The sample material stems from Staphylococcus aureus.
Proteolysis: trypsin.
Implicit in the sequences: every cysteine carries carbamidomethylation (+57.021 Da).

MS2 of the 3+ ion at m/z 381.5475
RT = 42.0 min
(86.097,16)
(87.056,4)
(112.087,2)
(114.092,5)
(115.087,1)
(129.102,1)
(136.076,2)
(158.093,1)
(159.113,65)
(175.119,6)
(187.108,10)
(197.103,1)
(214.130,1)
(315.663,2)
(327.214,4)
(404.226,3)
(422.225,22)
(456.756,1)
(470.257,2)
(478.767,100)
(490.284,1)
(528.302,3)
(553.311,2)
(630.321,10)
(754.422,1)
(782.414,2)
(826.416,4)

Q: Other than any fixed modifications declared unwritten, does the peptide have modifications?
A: No modification to report.

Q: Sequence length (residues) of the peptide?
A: 10 residues.

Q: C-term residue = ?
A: Arginine, written R.

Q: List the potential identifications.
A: SVIGRPETQR (0.99)

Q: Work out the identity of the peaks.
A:
86.10	imm(L/I)
112.09	imm(R-NH3)
158.09	y_1-NH3
159.11	a_2
175.12	y_1
187.11	b_2
214.13	internal GR
315.66	y_5(2+)
327.21	internal IGR
404.23	y_3
422.23	y_7(2+)
470.26	y_8-NH3(2+)
478.77	y_8(2+)
528.30	y_9(2+)
630.32	y_5
826.42	y_7-NH3

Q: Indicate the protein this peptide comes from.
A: Large ribosomal subunit protein uL30 (rpmD, P0A0F9), residues 11 to 20.

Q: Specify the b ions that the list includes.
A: b2.

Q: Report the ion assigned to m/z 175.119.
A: What appears at m/z 175.119 is y_1, namely the last residue (R), charge 1+.